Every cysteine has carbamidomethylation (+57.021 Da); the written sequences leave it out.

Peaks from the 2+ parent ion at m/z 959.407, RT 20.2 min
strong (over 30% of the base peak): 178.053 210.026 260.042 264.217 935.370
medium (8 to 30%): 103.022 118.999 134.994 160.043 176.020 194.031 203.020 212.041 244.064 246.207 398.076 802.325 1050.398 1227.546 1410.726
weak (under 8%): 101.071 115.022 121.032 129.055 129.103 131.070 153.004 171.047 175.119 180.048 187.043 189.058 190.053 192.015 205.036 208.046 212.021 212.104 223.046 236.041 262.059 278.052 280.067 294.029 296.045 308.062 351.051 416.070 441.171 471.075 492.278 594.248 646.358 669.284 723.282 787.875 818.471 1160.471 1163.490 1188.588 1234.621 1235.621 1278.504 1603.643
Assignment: GLGSPNNDLDPDECMQR
Estimated confidence: very likely, 90%
Mods: only the fixed ones
Chemical formula: C75H120N24O31S2
Theoretical neutral mass: 1916.7993 Da
Bond coverage: 8 of 16
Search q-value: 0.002
Source protein: Probable ATP-dependent RNA helicase DDX4 (DDX4, Q9NQI0)
Organism: Homo sapiens
Observed mass: 1916.799 Da
Termini: one end was not made by the enzyme
Residues the ladder does not order: G1-S4, P5-N7, P11-D12, C14-Q16
Ion assignments: immonium Q = 101.071; y1 = 175.119; y4 = 594.248; y5 = 723.282; y13 2+ = 802.325; y7 = 935.370; y8 = 1050.398; y9 = 1163.490; y10 = 1278.504; y13 = 1603.643

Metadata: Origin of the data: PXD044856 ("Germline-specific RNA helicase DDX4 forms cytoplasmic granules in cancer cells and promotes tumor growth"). Species: Homo sapiens. Peptides were generated by digestion with trypsin. Instrument: LTQ Orbitrap Elite (fragmentation by HCD).